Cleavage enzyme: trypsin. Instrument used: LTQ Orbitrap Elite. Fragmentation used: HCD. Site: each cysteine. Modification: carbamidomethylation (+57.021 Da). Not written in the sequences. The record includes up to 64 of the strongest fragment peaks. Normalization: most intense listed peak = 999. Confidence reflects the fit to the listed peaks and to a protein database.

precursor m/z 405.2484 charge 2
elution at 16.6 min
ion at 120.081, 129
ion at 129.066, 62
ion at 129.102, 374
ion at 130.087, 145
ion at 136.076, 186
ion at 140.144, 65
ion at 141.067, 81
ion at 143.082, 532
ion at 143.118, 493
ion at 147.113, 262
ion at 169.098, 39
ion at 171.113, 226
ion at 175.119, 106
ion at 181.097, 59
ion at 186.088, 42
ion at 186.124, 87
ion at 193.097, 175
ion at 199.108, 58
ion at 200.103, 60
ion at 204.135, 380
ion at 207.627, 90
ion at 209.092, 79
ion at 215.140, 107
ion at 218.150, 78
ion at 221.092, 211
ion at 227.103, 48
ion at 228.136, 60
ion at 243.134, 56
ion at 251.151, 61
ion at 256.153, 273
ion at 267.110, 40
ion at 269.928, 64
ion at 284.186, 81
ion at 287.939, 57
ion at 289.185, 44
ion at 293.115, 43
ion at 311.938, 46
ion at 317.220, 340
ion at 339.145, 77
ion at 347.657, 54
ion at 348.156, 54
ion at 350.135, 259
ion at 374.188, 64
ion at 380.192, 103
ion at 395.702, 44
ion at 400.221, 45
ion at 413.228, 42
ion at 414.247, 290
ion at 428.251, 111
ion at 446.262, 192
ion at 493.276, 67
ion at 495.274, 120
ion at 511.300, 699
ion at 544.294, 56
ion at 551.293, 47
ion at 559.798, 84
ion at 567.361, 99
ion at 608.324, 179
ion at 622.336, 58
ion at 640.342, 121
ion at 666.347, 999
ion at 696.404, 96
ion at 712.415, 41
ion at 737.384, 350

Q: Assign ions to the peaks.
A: 147.11 y1 | 204.14 y2 | 317.22 y3 | 567.36 y5 | 284.19 y5(2+) | 696.40 y6 | 243.13 b2 | 380.19 b3 | 493.28 b4 | 129.10 y1-H2O | 130.09 y1-NH3 | 186.12 y2-H2O | 215.14 a2

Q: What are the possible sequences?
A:
  IEHLIGK (99%)

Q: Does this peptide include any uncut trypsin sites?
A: No, none.

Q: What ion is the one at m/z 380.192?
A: m/z 380.192 corresponds to b3, i.e. the first 3 residues (IEH), charge 1+.

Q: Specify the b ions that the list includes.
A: b2, b3 and b4.